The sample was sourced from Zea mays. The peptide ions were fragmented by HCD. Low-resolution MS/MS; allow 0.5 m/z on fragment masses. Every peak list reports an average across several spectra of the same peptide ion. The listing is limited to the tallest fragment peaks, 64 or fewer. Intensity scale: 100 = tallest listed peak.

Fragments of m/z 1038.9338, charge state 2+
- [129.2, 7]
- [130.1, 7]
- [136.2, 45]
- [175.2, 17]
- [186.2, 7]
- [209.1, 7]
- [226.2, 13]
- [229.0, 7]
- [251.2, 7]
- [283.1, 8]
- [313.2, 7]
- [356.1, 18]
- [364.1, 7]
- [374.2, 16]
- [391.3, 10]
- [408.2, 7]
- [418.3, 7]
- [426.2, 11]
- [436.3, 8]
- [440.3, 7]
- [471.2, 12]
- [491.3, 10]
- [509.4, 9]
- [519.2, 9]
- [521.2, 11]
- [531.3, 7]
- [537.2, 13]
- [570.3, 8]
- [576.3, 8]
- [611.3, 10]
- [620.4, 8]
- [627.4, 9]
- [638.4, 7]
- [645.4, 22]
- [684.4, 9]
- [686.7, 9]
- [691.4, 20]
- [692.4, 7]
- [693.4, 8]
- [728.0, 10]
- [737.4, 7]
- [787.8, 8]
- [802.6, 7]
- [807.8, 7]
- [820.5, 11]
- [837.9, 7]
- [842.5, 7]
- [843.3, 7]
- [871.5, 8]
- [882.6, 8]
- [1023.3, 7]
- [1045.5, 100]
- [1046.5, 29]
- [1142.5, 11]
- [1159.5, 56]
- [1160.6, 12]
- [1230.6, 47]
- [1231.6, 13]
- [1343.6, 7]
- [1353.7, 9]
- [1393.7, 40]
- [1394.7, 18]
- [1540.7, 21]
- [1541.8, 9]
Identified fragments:
175.2 y1 +R
418.3 y3 +QD
531.3 y4 +L
691.4 y5 +C[Carbamidomethyl]
820.5 y6 +E
1045.5 y8 +PQ
1159.5 y9 +N
1230.6 y10 +A
1393.7 y11 +Y
1540.7 y12 +F
374.2 b3 +EED
537.2 b4 +Y
684.4 b5 +F
1142.5 y9-NH3
356.1 b3-H2O
519.2 b4-H2O
509.4 a4
136.2 immonium Y
692.4 y5 isotope
1046.5 y8 isotope
1160.6 y9 isotope
1231.6 y10 isotope
1394.7 y11 isotope
1541.8 y12 isotope
Peptide call: EEDYFYANPQEC[Carbamidomethyl]LQDR
Confidence: 0.99
Lower-ranked matches: none close
Stretches of unproven order: E1-D3, P9-Q10, Q14-D15